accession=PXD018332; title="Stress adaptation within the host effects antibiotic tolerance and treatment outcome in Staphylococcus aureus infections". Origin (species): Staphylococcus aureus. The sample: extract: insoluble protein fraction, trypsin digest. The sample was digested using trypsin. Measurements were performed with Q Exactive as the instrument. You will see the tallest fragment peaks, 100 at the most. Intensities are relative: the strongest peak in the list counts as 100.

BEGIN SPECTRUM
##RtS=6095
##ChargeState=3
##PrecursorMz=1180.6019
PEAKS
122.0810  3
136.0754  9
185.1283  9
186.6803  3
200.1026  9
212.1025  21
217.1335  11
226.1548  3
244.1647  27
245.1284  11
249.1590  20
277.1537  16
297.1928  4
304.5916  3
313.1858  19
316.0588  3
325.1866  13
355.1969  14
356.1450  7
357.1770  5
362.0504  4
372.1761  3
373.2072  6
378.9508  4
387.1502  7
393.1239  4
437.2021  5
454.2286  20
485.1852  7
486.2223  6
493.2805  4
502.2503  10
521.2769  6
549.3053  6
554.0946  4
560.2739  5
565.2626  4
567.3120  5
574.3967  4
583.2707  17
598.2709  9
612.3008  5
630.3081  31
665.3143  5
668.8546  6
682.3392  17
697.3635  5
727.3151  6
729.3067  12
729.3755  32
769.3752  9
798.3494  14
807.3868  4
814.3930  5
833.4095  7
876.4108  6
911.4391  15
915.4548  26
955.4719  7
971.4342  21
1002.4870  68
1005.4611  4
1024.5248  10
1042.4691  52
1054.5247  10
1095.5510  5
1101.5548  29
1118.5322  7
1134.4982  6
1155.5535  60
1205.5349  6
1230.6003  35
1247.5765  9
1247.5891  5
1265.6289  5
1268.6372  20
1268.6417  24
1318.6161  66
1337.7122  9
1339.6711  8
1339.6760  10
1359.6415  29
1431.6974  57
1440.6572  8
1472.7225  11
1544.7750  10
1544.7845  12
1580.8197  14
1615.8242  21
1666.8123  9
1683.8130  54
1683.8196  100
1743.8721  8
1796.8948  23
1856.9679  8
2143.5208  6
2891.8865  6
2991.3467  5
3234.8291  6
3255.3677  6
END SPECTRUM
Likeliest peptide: LYPFPEEEIEALLAQLPNLEEVSWVQEEPK, probability 99%
PTMs: none
Monoisotopic mass: 3538.7759 Da
Mass error: +2.2 ppm
Bond coverage: 23 of 29
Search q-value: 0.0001
From protein: 2-oxoglutarate dehydrogenase E1 component (odhA, Q931R8)
Protein positions: 847-876
Protein's organism: Staphylococcus aureus
Peak assignments: {"imm(Y)": 136.0754, "int AL": 185.1283, "int AQ": 200.1026, "int PN": 212.1025, "int PF-CO": 217.1335, "y2-H2O": 226.1548, "y2": 244.1647, "int PF": 245.1284, "a2": 249.1590, "b2": 277.1537, "int LAQ": 313.1858, "int LPN": 325.1866, "y3-H2O": 355.1969, "int PEE": 356.1450, "int NLE": 357.1770, "int EEI": 372.1761, "y3": 373.2072, "int QEE": 387.1502, "int PNLE": 454.2286, "int PEEE": 485.1852, "a4": 493.2805, "y4": 502.2503, "b4": 521.2769, "int PNLEE": 583.2707, "int PEEEI": 598.2709, "y5-H2O": 612.3008, "y5": 630.3081, "int PNLEEV": 682.3392, "int PEEEIE": 727.3151, "int PFPEEE": 729.3067, "y6": 729.3755, "y14-H2O^2": 833.4095, "b7": 876.4108, "y7": 915.4548, "y8": 1002.4870, "b8": 1005.4611, "y9": 1101.5548, "b9": 1118.5322, "y10": 1230.6003, "b10": 1247.5891, "b11": 1318.6161, "y11": 1359.6415, "b12": 1431.6974, "y12": 1472.7225, "b13": 1544.7845, "b14": 1615.8242, "y14": 1683.8196, "b15": 1743.8721, "y15": 1796.8948, "b16": 1856.9679}